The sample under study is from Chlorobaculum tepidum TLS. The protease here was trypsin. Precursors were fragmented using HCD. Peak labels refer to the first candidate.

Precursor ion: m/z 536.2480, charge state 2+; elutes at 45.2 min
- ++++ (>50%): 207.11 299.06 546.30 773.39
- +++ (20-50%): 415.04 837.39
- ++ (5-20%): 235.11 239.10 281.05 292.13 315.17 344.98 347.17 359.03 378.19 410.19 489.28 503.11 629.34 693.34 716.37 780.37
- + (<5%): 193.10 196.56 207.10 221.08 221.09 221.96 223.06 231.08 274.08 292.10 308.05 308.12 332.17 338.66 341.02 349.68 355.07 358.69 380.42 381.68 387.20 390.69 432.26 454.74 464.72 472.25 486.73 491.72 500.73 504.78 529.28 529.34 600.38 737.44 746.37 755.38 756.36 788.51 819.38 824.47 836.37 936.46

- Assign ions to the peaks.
  432.26 = y4; 489.28 = y5 +G; 546.30 = y6 +G; 693.34 = y7 +M[Oxidation]; 347.17 = y7++; 780.37 = y8 +S; 390.69 = y8++; 837.39 = y9 +G; 500.73 = y10++ +Y; 235.11 = b2 +AY; 292.13 = b3 +G; 472.25 = y5-NH3; 529.28 = y6-NH3; 629.34 = y7-CH4SO; 315.17 = y7-CH4SO++; 338.66 = y7-NH3++; 716.37 = y8-CH4SO; 358.69 = y8-CH4SO++; 381.68 = y8-H2O++; 773.39 = y9-CH4SO; 819.38 = y9-H2O; 410.19 = y9-H2O++; 936.46 = y10-CH4SO; 491.72 = y10-H2O++; 207.11 = a2; 193.10 = internal YG-CO; 221.09 = internal YG; 274.08 = internal GSM[Oxidation]-H2O; 292.10 = internal GSM[Oxidation]; 308.12 = internal YGS

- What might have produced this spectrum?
  #1 AYGSM[Oxidation]GGGSLR (secure)

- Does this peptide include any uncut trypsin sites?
  No.

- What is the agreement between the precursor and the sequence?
  Using the theoretical m/z of 536.2480, one obtains an error of 0.0 ppm.

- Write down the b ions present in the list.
  b2 and b3.